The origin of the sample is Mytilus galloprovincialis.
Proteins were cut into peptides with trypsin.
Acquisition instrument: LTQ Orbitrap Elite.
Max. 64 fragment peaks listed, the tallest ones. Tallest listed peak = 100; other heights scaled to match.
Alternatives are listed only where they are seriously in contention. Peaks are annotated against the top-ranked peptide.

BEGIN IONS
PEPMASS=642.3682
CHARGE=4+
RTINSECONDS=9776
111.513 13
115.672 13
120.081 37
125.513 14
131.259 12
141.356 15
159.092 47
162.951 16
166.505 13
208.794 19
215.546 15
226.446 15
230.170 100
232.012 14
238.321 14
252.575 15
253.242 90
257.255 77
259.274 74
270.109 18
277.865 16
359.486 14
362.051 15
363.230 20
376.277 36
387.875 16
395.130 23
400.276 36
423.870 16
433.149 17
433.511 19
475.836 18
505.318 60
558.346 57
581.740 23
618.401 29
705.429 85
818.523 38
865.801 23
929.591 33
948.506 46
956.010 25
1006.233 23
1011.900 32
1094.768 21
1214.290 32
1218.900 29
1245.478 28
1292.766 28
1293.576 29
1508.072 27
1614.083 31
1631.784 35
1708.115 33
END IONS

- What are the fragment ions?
  y1 +K[+229.1629] (376.277) | y2 +E (505.318) | y3 +L (618.401) | y4 +S (705.429) | y5 +I (818.523) | b2 +[+229.1629]-VA (400.276) | b4 +GT (558.346) | b7 +FNE (948.506) | immonium F (120.081) | immonium W (159.092) | whole tag (230.170)

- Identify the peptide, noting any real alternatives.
  [+229.1629]-VAGTFNEWK[+229.1629]EQISLEK[+229.1629]
Est. probability: 99%